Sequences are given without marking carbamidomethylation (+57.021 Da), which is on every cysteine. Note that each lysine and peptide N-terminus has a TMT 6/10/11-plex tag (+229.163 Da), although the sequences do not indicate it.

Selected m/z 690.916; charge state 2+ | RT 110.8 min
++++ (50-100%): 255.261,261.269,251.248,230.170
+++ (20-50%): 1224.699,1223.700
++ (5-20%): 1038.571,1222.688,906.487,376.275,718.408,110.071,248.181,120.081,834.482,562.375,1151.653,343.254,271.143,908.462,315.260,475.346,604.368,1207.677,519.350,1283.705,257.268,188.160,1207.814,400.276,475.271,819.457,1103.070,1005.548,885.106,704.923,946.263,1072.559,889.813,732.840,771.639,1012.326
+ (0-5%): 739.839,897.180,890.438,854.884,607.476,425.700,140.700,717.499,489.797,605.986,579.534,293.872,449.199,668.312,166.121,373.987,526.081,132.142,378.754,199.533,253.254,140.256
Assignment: LGFGNTSVK - 99%
Modifications: only the fixed ones; Chemical formula: C57[13C]8H107N13[15N]2O17; Theoretical neutral mass: 1379.8178 Da; Backbone bonds with an ion: 8 of 8; Protein: Chromatin target of PRMT1 protein C-terminal domain-containing protein (AM593_05194, A0A3L5TT21); Organism: Mytilus galloprovincialis; Precursor neutral mass: 1379.817 Da; Residues the ladder does not order: none
What each peak is: 120.081: immonium F | 230.170: cleaved tag | 315.260: a1 | 343.254: b1 | 376.275: y1 | 400.276: b2 | 475.346: y2 | 519.350: a3 | 562.375: y3 | 604.368: b4 | 718.408: b5 | 819.457: b6 | 834.482: y6 | 906.487: b7 | 1005.548: b8 | 1038.571: y8

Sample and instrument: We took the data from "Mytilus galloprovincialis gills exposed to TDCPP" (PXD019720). Biological source: Mytilus galloprovincialis. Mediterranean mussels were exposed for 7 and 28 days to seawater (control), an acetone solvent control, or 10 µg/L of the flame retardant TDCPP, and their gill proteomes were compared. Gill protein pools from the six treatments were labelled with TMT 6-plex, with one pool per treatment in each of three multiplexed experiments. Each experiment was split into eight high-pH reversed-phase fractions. The sample: run type: fraction series; material: gills; mixed conditions: control, solvent control (acetone) and TDCPP 10 µg/L at 7 and 28 days; extract: high pH reversed-phase peptide fraction; fraction: fraction 8. The protein sample was treated with trypsin for digestion. The data come from LTQ Orbitrap Elite.